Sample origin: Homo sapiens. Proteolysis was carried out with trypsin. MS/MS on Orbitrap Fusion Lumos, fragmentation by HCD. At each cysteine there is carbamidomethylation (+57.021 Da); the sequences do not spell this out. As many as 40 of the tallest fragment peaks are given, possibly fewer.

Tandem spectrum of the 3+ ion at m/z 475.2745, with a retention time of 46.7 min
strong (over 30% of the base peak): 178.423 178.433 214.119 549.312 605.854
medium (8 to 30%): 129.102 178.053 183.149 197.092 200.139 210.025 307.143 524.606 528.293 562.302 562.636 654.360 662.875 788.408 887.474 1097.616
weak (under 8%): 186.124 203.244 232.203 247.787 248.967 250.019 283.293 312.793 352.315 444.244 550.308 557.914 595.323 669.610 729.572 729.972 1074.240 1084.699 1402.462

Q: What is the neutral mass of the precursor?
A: The m/z less the proton mass (1.00728), all multiplied by 3, is 1422.802 Da.

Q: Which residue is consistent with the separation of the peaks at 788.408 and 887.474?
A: The gap comes to 99.066. The residue that fits is valine (V), residue mass 99.068.

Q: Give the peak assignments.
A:
- y1-H2O, 129.102
- a2, 186.124
- b2-NH3, 197.092
- b2, 214.119
- y2, 307.143
- y7^2, 444.244
- y9^2, 549.312
- y10^2, 605.854
- y11-NH3^2, 654.360
- y11^2, 662.875
- y6, 788.408
- y7, 887.474
- y9, 1097.616

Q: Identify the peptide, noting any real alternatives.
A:
#1 VNLPIVERPVCK (good)

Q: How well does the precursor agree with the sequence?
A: The error is 0.0 ppm, given a calculated m/z of 475.2745.